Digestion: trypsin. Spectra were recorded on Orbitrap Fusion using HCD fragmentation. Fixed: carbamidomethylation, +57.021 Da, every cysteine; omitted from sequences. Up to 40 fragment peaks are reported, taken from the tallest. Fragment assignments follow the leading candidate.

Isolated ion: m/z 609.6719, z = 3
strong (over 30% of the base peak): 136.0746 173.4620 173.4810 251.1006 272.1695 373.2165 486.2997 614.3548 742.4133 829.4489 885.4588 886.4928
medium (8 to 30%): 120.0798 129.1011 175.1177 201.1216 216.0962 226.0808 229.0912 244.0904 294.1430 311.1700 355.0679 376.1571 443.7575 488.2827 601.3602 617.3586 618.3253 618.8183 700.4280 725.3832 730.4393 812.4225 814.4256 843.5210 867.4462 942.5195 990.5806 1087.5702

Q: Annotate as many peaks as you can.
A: 175.1177 -> y(1) +R; 272.1695 -> y(2) +P; 373.2165 -> y(3) +T; 486.2997 -> y(4) +L; 614.3548 -> y(5) +Q; 742.4133 -> y(6) +Q; 829.4489 -> y(7) +S; 942.5195 -> y(8) +I; 814.4256 -> b(8); 885.4588 -> b(9) +A; 812.4225 -> y(7)-NH3; 725.3832 -> b(7)-H2O; 867.4462 -> b(9)-H2O; 201.1216 -> a(2); 216.0962 -> int(SQ)

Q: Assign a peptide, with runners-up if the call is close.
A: EVDKASLAAISQQLTPR
Estimated confidence: 0.99

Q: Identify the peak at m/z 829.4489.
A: You are looking at y(7) at m/z 829.4489, which corresponds to the last 7 residues (SQQLTPR), charge 1+.

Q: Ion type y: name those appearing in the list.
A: y1, y2, y3, y4, y5, y6, y7 and y8.

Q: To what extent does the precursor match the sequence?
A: The deviation from the calculated m/z of 609.6705 is +2.2 ppm.